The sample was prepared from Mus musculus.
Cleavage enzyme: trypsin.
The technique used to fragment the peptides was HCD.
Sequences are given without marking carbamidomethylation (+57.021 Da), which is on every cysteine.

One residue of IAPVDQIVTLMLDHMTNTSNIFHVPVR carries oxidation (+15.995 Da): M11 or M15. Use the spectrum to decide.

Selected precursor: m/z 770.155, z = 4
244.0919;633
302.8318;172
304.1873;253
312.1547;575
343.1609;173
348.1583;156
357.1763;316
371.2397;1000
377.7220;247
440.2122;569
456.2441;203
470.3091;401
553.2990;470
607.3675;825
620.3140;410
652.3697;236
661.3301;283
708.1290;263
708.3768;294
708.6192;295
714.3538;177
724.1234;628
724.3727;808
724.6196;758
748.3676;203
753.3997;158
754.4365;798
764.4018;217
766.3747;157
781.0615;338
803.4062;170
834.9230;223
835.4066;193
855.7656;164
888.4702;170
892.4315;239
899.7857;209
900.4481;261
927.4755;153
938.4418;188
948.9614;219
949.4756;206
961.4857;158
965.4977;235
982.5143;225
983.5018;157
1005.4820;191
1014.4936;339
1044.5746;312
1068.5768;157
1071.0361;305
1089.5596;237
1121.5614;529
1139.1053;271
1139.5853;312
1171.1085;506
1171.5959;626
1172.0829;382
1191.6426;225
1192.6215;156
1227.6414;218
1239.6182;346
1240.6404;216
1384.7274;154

Ion evidence (y14++ at 834.9230, y15++ at 892.4315 and y16++ at 948.9614) fits M15, not M11. M15 carries the modification: IAPVDQIVTLMLDHM(ox)TNTSNIFHVPVR.

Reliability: 99%
Ion assignments:
304.1873  y5++
312.1547  internal PVD
343.1609  internal VDQ
357.1763  internal DQI
371.2397  y3
377.7220  y6++
440.2122  internal PVDQ
456.2441  internal VDQI
470.3091  y4
553.2990  internal PVDQI
607.3675  y5
652.3697  internal PVDQIV
714.3538  y18+++
724.1234  y25++++
724.3727  y25++++ isotope
724.6196  y25++++ 2nd isotope
754.4365  y6
781.0615  y20+++
834.9230  y14++
892.4315  y15++
899.7857  y23+++
948.9614  y16++
1005.4820  y17-H2O++
1014.4936  y17++
1071.0361  y18++
1089.5596  y19-CH4SO++
1121.5614  y19++
1171.1085  y20++
1227.6414  y21++
1384.7274  y12